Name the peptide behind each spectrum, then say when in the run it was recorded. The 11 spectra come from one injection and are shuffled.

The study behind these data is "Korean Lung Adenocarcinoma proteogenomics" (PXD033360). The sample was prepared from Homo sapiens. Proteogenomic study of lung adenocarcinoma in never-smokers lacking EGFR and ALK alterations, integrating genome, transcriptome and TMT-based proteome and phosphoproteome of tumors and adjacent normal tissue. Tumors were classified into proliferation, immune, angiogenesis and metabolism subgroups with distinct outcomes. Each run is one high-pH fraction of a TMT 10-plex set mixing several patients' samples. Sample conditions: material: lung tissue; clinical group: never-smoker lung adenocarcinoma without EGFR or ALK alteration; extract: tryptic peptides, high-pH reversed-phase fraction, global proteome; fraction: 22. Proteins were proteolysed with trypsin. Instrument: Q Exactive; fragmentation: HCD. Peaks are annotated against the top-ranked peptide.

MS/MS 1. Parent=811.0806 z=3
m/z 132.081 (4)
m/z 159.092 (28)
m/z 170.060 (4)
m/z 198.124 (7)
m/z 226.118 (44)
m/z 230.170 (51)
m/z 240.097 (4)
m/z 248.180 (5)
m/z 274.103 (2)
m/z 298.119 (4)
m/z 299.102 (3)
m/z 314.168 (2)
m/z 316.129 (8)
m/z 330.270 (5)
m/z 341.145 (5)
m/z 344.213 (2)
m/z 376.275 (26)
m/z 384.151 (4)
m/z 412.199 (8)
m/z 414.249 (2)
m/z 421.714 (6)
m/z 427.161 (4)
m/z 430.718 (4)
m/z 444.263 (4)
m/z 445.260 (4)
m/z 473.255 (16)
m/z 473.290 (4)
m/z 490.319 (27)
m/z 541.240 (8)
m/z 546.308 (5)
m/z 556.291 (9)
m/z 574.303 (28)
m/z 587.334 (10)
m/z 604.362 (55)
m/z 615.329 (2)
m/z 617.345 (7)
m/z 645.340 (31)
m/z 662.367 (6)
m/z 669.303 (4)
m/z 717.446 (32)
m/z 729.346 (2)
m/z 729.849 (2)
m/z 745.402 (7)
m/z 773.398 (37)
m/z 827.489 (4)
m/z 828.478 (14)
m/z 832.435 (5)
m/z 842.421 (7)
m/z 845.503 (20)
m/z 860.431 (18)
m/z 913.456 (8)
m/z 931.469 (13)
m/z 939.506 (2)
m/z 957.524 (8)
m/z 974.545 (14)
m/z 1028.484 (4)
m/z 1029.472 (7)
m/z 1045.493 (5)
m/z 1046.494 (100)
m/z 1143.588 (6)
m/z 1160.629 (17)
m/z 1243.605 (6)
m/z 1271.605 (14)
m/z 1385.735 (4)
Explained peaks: 159.092: immonium W | 198.124: int(PQ-CO) | 226.118: int(PQ) | 230.170: whole tag | 274.103: int(SAD) | 298.119: int(WE-H2O) | 316.129: int(WE) | 341.145: int(DPQ) | 344.213: b2 | 376.275: y1 | 412.199: int(PQW) | 445.260: a3 | 473.255: b3 | 473.290: y2-NH3 | 490.319: y2 | 541.240: int(PQWE) | 546.308: a4 | 556.291: b4-H2O | 574.303: b4 | 587.334: y3-NH3 | 604.362: y3 | 617.345: a5 | 645.340: b5 | 669.303: int(PQWEQ) | 717.446: y4 | 745.402: a6 | 773.398: b6 | 828.478: y5-NH3 | 832.435: a7 | 842.421: b7-H2O | 845.503: y5 | 860.431: b7 | 913.456: b8-H2O | 931.469: b8 | 957.524: y6-NH3 | 974.545: y6 | 1028.484: b9-H2O | 1029.472: b9-NH3 | 1046.494: b9 | 1143.588: y7-NH3 | 1160.629: y7 | 1243.605: a11 | 1271.605: b11 | 1385.735: y9
Proposed peptide: [TMT6plex]-GGETAQSADPQWEQLNNK[TMT6plex]
Probability: 0.99
Could also be: none
tR = 131.6 min

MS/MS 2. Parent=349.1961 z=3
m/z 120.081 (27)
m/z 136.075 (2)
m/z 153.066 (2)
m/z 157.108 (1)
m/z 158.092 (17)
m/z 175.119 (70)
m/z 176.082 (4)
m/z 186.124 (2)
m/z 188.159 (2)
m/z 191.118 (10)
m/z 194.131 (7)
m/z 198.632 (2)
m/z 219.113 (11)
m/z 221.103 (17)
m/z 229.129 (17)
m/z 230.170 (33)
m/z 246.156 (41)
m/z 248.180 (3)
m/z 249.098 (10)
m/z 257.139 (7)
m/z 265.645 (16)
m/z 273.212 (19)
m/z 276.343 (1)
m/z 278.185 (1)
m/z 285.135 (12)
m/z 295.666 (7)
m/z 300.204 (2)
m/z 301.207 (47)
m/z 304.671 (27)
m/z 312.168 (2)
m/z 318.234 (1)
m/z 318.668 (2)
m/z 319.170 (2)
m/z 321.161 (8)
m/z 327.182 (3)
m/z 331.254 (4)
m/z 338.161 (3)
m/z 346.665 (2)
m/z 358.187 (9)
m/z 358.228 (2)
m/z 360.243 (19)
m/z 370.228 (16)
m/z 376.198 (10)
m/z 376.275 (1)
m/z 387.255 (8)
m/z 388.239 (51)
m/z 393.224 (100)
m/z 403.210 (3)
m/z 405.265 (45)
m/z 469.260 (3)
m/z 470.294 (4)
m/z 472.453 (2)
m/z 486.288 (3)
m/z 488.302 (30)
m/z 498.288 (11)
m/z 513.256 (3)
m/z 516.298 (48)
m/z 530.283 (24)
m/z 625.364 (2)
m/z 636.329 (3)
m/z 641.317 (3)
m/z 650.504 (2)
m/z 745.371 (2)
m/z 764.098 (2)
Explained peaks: 120.081: immonium F | 157.108: y1-H2O | 158.092: y1-NH3 | 175.119: y1 | 191.118: int(FA-CO) | 219.113: int(FA) | 229.129: y2-NH3 | 230.170: whole tag | 246.156: y2 | 257.139: int(HF-CO) | 265.645: y4^2 | 273.212: a1 | 285.135: int(HF) | 301.207: b1 | 318.668: b4-NH3^2 | 321.161: y5-NH3^2 | 327.182: b4^2 | 360.243: a2 | 370.228: b2-H2O | 376.198: y3-NH3 | 388.239: b2 | 393.224: y3 | 488.302: a3 | 498.288: b3-H2O | 513.256: y4-NH3 | 516.298: b3 | 530.283: y4 | 636.329: b4-NH3 | 641.317: y5-NH3 | 745.371: y6
Proposed peptide: [TMT6plex]-ASQHFAR
Probability: 0.99
Could also be: none
tR = 67.0 min

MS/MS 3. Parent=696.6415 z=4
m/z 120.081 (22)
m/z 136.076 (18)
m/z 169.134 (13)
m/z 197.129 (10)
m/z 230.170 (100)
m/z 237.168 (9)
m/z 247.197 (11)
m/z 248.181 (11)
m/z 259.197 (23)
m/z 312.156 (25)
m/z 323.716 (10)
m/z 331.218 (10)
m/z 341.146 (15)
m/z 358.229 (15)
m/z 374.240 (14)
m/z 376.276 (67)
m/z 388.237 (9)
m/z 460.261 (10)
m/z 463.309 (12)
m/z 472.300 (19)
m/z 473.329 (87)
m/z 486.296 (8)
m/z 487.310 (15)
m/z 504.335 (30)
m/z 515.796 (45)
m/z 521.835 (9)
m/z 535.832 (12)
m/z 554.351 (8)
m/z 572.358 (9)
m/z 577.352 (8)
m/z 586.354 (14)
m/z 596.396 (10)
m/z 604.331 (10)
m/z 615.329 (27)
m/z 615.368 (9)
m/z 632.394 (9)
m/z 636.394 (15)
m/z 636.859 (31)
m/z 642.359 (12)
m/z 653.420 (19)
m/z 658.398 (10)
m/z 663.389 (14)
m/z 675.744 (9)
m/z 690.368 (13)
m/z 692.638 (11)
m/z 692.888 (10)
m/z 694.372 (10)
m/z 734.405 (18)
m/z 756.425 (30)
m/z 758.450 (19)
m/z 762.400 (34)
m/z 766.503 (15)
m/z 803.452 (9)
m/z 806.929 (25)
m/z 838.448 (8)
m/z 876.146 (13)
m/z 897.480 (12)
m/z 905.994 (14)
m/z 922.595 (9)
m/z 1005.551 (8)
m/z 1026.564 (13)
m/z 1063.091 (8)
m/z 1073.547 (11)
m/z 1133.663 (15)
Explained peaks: 120.081: immonium F | 230.170: whole tag | 323.716: b3^2 | 341.146: int(PQD) | 376.276: y1 | 388.237: b4^2 | 463.309: y2 | 486.296: b6^2 | 515.796: y8^2 | 535.832: b7^2 | 577.352: b8-H2O^2 | 586.354: b8^2 | 636.859: y10^2 | 663.389: y4 | 694.372: y11^2 | 756.425: b11^2 | 806.929: y13^2 | 897.480: b14-NH3^2 | 905.994: b14^2
Proposed peptide: [TMT6plex]-FLREPVVTPQDLEGPGRAESK[TMT6plex]
Probability: 0.99
Could also be: none
tR = 141.6 min

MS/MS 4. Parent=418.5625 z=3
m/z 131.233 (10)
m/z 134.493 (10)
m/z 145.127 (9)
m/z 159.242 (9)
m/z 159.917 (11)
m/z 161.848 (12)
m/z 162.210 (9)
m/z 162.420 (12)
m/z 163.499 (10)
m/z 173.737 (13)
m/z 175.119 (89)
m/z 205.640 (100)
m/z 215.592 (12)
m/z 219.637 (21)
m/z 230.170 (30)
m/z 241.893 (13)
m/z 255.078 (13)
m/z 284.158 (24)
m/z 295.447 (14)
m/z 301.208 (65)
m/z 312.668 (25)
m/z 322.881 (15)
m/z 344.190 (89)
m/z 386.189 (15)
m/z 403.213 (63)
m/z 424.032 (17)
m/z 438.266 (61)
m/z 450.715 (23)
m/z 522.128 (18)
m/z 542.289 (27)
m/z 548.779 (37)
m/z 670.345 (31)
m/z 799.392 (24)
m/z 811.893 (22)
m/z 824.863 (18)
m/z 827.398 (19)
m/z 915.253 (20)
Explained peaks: 175.119: y1 | 219.637: b2^2 | 230.170: whole tag | 284.158: b3^2 | 301.208: b1 | 312.668: b4^2 | 344.190: y6^2 | 386.189: y3-NH3 | 403.213: y3 | 438.266: b2 | 542.289: y4-NH3 | 670.345: y6-NH3 | 799.392: y7-NH3
Proposed peptide: [TMT6plex]-AHEGARPMR
Probability: 0.98
Could also be: none
tR = 52.5 min

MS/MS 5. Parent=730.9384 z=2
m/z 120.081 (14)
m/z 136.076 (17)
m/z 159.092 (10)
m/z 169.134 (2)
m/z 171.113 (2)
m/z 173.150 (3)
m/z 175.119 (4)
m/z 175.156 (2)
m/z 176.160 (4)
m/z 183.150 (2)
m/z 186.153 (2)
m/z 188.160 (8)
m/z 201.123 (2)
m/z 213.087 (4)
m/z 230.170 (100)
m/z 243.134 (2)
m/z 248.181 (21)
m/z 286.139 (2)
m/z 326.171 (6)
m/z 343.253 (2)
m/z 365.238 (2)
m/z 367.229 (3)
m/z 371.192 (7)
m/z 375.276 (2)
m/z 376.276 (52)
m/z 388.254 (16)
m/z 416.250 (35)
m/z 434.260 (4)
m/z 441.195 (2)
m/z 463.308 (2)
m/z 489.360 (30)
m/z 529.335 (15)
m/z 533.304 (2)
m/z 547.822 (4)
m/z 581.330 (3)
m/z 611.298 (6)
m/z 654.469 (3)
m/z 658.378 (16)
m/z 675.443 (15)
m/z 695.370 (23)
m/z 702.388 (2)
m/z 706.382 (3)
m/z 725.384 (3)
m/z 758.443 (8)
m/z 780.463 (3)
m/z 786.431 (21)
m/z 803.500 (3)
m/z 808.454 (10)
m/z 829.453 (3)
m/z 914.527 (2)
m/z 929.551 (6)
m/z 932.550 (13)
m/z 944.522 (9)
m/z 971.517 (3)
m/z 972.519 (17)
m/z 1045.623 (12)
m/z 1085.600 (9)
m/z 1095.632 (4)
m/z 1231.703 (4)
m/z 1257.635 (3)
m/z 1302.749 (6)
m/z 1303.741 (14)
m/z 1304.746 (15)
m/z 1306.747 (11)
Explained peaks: 159.092: immonium W | 230.170: whole tag | 243.134: int(IE) | 371.192: int(IEQ) | 376.276: y1 | 388.254: a1 | 416.250: b1 | 489.360: y2 | 529.335: b2 | 658.378: b3 | 675.443: y3 | 758.443: a4 | 786.431: b4 | 803.500: y4 | 914.527: y5-H2O | 932.550: y5 | 944.522: a5 | 972.519: b5 | 1045.623: y6 | 1085.600: b6
Proposed peptide: [TMT6plex]-WIEQWIK[TMT6plex]
Probability: 0.99
Could also be: none
tR = 169.1 min

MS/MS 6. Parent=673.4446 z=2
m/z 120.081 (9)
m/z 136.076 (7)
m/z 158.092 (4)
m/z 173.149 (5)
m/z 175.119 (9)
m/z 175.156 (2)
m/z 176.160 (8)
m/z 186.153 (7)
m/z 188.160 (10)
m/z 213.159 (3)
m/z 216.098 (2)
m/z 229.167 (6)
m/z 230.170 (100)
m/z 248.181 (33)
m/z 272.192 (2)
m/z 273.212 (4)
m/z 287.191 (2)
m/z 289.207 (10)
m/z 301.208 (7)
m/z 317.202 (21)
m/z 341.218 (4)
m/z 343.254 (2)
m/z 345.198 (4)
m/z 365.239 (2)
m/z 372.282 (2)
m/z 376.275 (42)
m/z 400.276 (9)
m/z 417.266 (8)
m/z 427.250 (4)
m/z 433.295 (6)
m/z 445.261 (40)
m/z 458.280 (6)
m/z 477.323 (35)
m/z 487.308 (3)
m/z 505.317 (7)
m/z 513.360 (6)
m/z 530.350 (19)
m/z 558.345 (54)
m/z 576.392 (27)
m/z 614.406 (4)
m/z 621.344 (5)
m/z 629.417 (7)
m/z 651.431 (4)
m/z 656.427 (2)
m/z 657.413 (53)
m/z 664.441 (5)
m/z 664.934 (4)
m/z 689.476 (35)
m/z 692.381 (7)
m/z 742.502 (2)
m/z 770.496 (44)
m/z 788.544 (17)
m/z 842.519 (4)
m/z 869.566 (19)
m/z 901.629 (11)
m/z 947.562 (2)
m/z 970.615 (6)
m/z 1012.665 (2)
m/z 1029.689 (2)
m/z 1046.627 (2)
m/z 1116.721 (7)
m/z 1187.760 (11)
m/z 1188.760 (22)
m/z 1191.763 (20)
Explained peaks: 213.159: int(LV) | 230.170: whole tag | 289.207: a1 | 317.202: b1 | 341.218: int(QLV) | 376.275: y1 | 417.266: a2 | 427.250: b2-H2O | 445.261: b2 | 477.323: y2 | 530.350: a3 | 558.345: b3 | 576.392: y3 | 629.417: a4 | 657.413: b4 | 664.441: prec-H2O^2 | 664.934: prec-NH3^2 | 689.476: y4 | 742.502: a5 | 770.496: b5 | 788.544: y5 | 869.566: b6 | 901.629: y6 | 970.615: b7 | 1012.665: y7-NH3 | 1029.689: y7
Proposed peptide: [TMT6plex]-SQLVLVTK[TMT6plex]
Probability: 0.99
Could also be: none
tR = 140.2 min

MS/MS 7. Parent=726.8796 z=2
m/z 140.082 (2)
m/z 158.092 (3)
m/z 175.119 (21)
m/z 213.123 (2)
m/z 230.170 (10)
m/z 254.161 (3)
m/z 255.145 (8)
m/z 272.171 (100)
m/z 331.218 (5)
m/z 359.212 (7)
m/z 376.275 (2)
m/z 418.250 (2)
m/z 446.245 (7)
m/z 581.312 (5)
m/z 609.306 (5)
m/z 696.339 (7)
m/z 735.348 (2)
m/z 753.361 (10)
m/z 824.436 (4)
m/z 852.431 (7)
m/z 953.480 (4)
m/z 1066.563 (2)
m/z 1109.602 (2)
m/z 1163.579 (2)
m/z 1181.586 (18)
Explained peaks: 158.092: y1-NH3 | 175.119: y1 | 230.170: whole tag | 254.161: y2-H2O | 255.145: y2-NH3 | 272.171: y2 | 331.218: a1 | 359.212: b1 | 418.250: a2 | 446.245: b2 | 581.312: a3 | 609.306: b3 | 696.339: b4 | 735.348: b5-H2O | 753.361: b5 | 824.436: a6 | 852.431: b6 | 953.480: b7 | 1066.563: b8 | 1163.579: b9-H2O | 1181.586: b9
Proposed peptide: [TMT6plex]-ESYSGVTLDPR
Probability: 0.99
Could also be: none
tR = 122.9 min

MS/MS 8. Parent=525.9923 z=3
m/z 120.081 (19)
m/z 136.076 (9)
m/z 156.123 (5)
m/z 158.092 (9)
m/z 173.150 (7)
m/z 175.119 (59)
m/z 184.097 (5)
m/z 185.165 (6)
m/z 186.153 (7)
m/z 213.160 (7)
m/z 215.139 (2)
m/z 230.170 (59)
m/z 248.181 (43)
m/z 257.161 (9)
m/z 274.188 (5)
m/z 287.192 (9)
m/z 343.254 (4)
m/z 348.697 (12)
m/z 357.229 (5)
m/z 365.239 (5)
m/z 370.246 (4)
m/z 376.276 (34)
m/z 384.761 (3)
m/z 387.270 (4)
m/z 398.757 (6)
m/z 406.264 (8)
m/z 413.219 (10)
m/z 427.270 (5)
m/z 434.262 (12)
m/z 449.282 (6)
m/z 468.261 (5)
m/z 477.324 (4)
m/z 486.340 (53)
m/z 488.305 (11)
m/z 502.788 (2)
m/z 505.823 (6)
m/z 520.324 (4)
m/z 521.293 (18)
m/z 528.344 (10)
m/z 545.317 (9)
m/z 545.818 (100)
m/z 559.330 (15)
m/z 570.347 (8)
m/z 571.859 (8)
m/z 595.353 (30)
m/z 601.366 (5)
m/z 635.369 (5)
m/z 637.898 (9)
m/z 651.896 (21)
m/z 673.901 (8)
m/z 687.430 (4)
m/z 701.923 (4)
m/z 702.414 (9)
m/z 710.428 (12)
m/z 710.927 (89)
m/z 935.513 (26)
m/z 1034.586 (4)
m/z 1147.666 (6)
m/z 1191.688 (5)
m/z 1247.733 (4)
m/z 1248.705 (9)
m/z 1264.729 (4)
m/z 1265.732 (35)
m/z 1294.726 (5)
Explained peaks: 120.081: immonium F | 158.092: y1-NH3 | 175.119: y1 | 185.165: int(VL-CO) | 213.160: int(VL) | 230.170: whole tag | 257.161: y2-NH3 | 274.188: y2 | 287.192: b1 | 370.246: y3-NH3 | 387.270: y3 | 406.264: a2 | 434.262: b2 | 486.340: y4 | 488.305: b5^2 | 521.293: b3 | 528.344: y7^2 | 545.818: b6^2 | 570.347: int(PK[TMT6plex]D) | 571.859: y8^2 | 595.353: b7^2 | 601.366: y5 | 651.896: b8^2
Proposed peptide: [TMT6plex]-GFSPK[TMT6plex]DVLVR
Probability: 0.99
Could also be: none
tR = 137.2 min

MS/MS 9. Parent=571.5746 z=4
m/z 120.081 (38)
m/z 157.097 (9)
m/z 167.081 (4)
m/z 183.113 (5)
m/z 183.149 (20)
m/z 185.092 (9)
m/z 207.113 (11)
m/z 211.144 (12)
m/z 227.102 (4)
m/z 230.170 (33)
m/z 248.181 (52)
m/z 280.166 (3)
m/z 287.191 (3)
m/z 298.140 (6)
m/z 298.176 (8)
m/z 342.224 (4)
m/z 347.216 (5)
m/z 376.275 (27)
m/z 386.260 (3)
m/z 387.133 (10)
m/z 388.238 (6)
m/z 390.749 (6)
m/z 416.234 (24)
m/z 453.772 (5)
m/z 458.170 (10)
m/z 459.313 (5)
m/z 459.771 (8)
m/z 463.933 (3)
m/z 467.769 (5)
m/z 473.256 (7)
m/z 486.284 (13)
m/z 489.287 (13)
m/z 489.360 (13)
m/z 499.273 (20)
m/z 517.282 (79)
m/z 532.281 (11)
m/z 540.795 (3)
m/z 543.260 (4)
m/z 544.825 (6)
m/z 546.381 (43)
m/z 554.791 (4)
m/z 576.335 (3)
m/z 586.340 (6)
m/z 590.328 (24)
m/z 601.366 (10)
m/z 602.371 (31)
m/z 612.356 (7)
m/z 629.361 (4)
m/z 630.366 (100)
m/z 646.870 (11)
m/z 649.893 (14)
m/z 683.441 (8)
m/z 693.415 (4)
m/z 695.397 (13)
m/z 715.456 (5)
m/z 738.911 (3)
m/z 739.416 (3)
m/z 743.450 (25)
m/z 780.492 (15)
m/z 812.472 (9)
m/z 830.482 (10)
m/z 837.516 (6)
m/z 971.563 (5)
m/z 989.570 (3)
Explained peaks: 157.097: int(SP-CO) | 167.081: int(SP-H2O) | 183.149: int(PL-CO) | 185.092: int(SP) | 211.144: int(PL) | 230.170: whole tag | 280.166: int(LSP-H2O) | 287.191: b1 | 298.176: int(LSP) | 342.224: y4^2 | 376.275: y1 | 388.238: a2 | 390.749: y5^2 | 416.234: b2 | 489.287: a3 | 489.360: y2 | 499.273: y7^2 | 517.282: b3 | 546.381: y3 | 602.371: a4 | 612.356: b4-H2O | 630.366: b4 | 683.441: y4 | 715.456: a5 | 743.450: b5 | 780.492: y5 | 812.472: b6-H2O | 830.482: b6 | 837.516: y6
Proposed peptide: [TMT6plex]-GETLLSPLVM[Oxidation]C[Carbamidomethyl]GPHGLK[TMT6plex]
Probability: 0.90
Could also be: none
tR = 138.4 min

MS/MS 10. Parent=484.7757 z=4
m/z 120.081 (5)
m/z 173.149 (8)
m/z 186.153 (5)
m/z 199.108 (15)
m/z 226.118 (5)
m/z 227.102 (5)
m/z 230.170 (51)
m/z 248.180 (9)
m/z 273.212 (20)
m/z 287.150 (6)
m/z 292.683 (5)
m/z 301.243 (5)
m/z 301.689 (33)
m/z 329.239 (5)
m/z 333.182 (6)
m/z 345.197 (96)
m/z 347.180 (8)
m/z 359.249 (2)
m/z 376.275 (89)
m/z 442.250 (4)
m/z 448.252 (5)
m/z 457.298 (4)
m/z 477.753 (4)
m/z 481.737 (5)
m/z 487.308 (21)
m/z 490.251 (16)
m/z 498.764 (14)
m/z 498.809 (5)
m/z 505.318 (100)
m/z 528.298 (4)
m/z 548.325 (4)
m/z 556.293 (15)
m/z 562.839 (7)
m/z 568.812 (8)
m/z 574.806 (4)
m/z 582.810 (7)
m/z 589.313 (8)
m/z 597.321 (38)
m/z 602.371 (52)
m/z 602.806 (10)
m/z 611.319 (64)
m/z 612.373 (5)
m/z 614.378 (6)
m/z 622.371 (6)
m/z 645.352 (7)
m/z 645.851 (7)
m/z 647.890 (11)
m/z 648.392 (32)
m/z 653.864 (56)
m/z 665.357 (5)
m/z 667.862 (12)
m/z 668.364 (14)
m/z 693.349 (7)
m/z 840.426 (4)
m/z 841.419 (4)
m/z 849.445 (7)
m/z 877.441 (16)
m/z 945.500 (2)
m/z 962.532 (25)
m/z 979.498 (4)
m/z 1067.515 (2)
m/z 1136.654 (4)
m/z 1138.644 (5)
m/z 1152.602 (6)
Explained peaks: 120.081: immonium F | 199.108: int(PE-CO) | 226.118: int(PAG) | 227.102: int(PE) | 230.170: whole tag | 292.683: y3-H2O^2 | 301.689: y3^2 | 345.197: b1 | 347.180: b4^2 | 359.249: y1-NH3 | 376.275: y1 | 442.250: b2 | 487.308: y2-H2O | 490.251: b6-NH3^2 | 498.764: b6^2 | 505.318: y2 | 528.298: a3 | 556.293: b3 | 582.810: b8^2 | 602.371: y3 | 602.806: b9-NH3^2 | 611.319: b9^2 | 622.371: y9^2 | 665.357: a4 | 667.862: b10^2 | 668.364: b10^2 iso1 | 693.349: b4 | 840.426: b5 | 979.498: b6-NH3
Proposed peptide: [TMT6plex]-DPNHFRPAGLPEK[TMT6plex]
Probability: 0.99
Could also be: none
tR = 111.8 min

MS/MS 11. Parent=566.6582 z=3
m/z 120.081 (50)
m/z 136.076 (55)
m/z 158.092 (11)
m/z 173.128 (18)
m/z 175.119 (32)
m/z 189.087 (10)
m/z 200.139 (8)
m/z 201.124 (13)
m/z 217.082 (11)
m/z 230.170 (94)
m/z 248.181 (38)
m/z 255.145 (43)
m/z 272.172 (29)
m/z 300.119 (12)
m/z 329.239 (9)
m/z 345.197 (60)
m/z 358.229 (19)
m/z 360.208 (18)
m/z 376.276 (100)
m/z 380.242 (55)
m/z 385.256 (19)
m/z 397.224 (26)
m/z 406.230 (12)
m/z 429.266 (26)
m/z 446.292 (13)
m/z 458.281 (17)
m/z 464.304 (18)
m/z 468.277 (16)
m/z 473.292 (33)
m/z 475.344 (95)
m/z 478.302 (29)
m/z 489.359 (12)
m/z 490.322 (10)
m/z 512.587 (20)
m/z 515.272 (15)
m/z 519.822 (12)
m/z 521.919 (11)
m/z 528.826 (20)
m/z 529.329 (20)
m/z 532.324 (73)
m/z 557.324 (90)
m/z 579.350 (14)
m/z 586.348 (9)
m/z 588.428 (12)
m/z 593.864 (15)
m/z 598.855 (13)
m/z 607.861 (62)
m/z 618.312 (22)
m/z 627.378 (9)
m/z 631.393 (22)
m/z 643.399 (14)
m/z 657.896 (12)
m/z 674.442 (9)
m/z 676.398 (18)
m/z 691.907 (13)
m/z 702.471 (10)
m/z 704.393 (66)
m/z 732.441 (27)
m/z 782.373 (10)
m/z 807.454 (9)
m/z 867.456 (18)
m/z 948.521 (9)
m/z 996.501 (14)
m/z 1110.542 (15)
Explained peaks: 120.081: immonium F | 136.076: immonium Y | 230.170: whole tag | 358.229: b1 | 376.276: y1 | 429.266: b2 | 475.344: y2 | 529.329: a3 | 557.324: b3 | 588.428: y3 | 676.398: a4 | 702.471: y4 | 704.393: b4 | 867.456: b5 | 996.501: b6 | 1110.542: b7
Proposed peptide: [TMT6plex]-QAQFYENIVK[TMT6plex]
Probability: 0.99
Could also be: none
tR = 145.3 min